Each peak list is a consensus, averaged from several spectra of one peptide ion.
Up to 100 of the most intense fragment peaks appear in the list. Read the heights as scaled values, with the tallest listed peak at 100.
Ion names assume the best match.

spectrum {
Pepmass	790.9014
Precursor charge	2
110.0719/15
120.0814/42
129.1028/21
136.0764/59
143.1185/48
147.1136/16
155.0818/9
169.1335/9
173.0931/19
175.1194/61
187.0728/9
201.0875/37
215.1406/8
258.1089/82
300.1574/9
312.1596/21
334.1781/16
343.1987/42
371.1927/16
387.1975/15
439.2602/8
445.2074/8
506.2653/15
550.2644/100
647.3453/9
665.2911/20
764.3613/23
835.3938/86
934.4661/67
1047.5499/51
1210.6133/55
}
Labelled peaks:
mz,ion
175.12,y1 +R
387.20,y3 +PD
550.26,y4 +Y
665.29,y5 +D
764.36,y6 +V
835.39,y7 +A
934.47,y8 +V
1047.55,y9 +L
1210.61,y10 +Y
201.09,b2 +AE
258.11,b3 +G
371.19,b4 +L
647.35,b6 +YL
173.09,a2
343.20,a4
187.07,int EG
300.16,int EGL
334.18,int GLY
136.08,imm. Y
Proposed sequence: AEGLYLVAVDYPDR
ID confidence: near certain, 99%
Modified residues: none; Chemical formula: C72H109N17O23; Monoisotopic mass: 1579.7882 Da; Share of listed intensity explained: 78%; Taxon: Escherichia coli

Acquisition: Species: Escherichia coli. The technique used to fragment the peptides was HCD.